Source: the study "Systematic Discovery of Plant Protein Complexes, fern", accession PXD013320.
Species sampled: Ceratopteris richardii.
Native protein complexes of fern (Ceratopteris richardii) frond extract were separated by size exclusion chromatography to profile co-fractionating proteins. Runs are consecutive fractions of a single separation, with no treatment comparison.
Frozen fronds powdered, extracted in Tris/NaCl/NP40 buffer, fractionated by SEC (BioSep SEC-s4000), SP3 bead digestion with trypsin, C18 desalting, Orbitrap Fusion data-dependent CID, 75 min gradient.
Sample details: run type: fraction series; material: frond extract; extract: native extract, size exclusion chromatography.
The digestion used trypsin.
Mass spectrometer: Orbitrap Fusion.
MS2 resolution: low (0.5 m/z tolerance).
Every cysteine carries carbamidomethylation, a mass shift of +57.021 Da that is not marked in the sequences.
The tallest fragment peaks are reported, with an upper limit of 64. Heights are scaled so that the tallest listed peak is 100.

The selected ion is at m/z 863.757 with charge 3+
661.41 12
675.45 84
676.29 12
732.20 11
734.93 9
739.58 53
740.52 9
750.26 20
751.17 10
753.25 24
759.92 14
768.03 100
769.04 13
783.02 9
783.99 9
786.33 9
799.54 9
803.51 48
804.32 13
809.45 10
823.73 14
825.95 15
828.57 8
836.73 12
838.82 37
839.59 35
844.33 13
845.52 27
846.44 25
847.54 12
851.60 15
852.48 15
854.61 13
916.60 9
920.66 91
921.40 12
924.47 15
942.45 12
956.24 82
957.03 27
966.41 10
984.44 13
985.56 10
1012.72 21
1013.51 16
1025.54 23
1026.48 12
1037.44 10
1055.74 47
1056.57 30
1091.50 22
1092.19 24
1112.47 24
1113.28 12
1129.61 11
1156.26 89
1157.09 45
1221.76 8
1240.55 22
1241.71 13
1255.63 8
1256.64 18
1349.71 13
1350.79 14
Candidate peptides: {"FMEASLAYAAGKPNITDAEYDALK": "99%"}
Chemical formula: C116H177N27O38S
Calculated monoisotopic mass: 2588.2469 Da
Backbone bonds with an ion: 14 of 23
Protein match: PGR5-like protein 1A, chloroplastic (KP509_16G020700, A0A8T2SX65)
Protein positions: 157-180
Organism: Ceratopteris richardii
Stretches of unproven order: A4-S5, P13-I15, A18-K24
Peaks accounted for: 675.45 (y12++), 739.58 (y13++), 750.26 (b7), 751.17 (b7 13C), 768.03 (y14++), 783.02 (b15++), 803.51 (y15++), 809.45 (y7), 838.82 (y16++), 920.66 (y17++), 924.47 (y8), 956.24 (y18++), 966.41 (b9-H2O), 984.44 (b9), 985.56 (b9 13C), 1012.72 (y19++), 1025.54 (y9), 1026.48 (y9 13C), 1037.44 (b10-H2O), 1055.74 (y20++ or b10), 1091.50 (y21++), 1112.47 (b11), 1113.28 (b11 13C), 1156.26 (y22++), 1221.76 (y23++), 1240.55 (b12), 1241.71 (b12 13C), 1349.71 (y12)